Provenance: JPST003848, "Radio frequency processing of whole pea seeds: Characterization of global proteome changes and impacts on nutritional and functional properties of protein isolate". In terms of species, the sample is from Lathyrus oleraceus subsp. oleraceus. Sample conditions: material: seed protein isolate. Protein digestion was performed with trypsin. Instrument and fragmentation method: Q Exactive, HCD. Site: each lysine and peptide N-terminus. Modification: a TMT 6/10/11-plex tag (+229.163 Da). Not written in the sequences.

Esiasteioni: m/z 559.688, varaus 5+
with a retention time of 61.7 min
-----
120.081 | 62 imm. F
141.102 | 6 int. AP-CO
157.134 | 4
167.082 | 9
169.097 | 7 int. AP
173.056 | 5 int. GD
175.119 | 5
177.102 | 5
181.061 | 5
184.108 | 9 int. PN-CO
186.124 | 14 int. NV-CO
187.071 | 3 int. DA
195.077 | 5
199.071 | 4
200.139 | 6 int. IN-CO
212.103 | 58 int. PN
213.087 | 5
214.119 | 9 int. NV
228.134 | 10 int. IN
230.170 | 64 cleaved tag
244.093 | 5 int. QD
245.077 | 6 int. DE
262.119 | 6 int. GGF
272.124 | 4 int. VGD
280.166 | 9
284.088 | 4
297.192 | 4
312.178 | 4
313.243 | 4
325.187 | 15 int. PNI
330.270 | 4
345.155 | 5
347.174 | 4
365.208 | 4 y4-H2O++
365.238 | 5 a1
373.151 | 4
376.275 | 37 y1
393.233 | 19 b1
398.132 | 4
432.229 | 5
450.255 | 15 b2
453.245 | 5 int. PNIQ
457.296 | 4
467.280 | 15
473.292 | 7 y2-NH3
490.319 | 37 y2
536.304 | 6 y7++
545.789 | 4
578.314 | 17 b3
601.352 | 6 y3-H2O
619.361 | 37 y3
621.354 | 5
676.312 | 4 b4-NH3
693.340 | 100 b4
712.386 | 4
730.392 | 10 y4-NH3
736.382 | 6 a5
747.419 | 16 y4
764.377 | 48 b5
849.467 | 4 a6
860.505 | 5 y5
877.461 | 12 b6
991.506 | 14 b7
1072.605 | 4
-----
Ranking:
1. YGQDAINVGDEGGFAPNIQENK: very strong, 99%
Modifications: only the fixed ones
Calculated monoisotopic mass: 2793.3975 Da
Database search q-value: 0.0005
Species: Pisum sativum